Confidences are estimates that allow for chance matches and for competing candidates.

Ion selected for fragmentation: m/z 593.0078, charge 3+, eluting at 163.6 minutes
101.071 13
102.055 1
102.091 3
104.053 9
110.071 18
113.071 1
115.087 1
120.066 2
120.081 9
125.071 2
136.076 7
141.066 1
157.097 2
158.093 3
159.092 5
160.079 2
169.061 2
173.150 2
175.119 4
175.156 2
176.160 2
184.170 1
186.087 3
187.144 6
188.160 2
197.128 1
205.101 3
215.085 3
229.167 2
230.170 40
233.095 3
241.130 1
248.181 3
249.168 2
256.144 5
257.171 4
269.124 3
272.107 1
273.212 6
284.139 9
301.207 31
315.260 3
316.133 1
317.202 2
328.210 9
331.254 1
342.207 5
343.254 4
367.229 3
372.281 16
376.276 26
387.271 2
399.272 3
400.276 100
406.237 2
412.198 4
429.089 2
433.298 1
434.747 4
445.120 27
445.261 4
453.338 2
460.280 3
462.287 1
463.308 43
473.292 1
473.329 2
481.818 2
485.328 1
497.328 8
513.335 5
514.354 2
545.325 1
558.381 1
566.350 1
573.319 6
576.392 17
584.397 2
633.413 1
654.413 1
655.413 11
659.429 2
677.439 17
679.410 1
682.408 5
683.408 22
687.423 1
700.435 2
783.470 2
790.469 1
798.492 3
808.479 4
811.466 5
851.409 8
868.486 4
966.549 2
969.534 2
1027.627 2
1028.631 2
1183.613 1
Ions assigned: 376.276 y1 | 463.308 y2 | 576.392 y3 | 677.439 y4 | 808.479 y5 | 966.549 y7 | 301.207 b1 | 400.276 b2 | 497.328 b3 | 683.408 b4 | 811.466 b5 | 868.486 b6 | 969.534 b7 | 558.381 y3-H2O | 659.429 y4-H2O | 790.469 y5-H2O | 1183.613 b9-H2O | 273.212 a1 | 372.281 a2 | 655.413 a4 | 783.470 a5 | 158.093 internal QG-CO | 186.087 internal QG | 197.128 internal VP | 205.101 internal TM-CO | 215.085 internal TM-H2O | 233.095 internal TM | 256.144 internal PW-CO | 284.139 internal PW | 412.198 internal PWQ | 101.071 imm Q | 104.053 imm M | 159.092 imm W | 230.170 tag ion
Matches: {"(tmt)-AVPWQGTMTLSK(tmt)": "99%"}
PTMs: a TMT 6/10/11-plex tag on the N-terminus and a TMT 6/10/11-plex tag on K12
Formula: C75[13C]8H135N17[15N]2O21S
Intensity explained: 66%
Bond coverage: 11 of 11
From protein: Cystatin-C (CST3, P01034)
Residues: 129-140
Cleavage: one end was not made by the enzyme

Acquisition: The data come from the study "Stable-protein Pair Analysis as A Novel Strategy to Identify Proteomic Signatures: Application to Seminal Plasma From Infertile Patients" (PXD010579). The biological source of the sample is Homo sapiens. Conditions of this sample: material: seminal plasma. The proteins underwent trypsin digestion. The spectra come from LTQ Orbitrap Velos, and fragmentation was by HCD.